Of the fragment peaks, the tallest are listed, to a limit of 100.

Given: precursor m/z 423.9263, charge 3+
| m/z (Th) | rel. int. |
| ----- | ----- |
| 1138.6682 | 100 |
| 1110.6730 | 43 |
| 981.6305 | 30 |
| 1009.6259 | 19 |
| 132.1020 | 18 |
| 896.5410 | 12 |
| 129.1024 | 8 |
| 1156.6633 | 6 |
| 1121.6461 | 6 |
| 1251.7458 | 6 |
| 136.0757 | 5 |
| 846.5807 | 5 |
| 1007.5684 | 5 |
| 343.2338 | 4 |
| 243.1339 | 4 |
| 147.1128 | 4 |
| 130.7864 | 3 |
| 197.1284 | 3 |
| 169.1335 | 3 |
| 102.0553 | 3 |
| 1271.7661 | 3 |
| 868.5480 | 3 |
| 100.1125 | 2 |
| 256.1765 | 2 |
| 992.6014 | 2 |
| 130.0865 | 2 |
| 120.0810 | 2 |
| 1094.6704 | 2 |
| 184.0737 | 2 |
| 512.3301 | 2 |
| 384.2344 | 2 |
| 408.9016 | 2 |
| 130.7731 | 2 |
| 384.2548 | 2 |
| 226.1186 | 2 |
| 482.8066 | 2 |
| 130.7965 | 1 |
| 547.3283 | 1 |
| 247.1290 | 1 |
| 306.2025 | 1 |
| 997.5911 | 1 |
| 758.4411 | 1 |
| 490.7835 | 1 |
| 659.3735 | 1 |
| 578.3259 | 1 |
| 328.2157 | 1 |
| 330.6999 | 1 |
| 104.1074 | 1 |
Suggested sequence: RVQKVRELEL (confidence 0.99)
Mods: none
Formula: C55H100N18O16
Intensity explained: 76%
Protein: Major vault protein (MVP, Q14764)
Location: 761-770
Species: Homo sapiens
Neutral mass: 1268.757 Da
Peak labels:
ion	m/z
b9	1138.6682
a9	1110.6730
a8	981.6305
b8	1009.6259
y1	132.1020
b7	896.5410
b9-NH3	1121.6461
y2-H2O	243.1339
Imm-E	102.0553
a7	868.5480
b2	256.1765
b8-NH3	992.6014
b2-NH3^2	120.0810
b4	512.3301
b3	384.2344
b6^2	384.2548
b5^2	306.2025
y6	758.4411
y5	659.3735

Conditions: Sample species: Homo sapiens. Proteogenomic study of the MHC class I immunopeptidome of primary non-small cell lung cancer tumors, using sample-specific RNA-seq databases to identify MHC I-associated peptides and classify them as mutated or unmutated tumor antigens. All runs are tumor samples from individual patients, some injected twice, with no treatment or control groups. Sample details: material: lung tumor tissue; clinical group: non-small cell lung carcinoma; extract: MHC class I immunoprecipitation (W6/32), eluted peptides. The peptides went into the measurement without being digested by a protease. The measurements were made on orbitrap.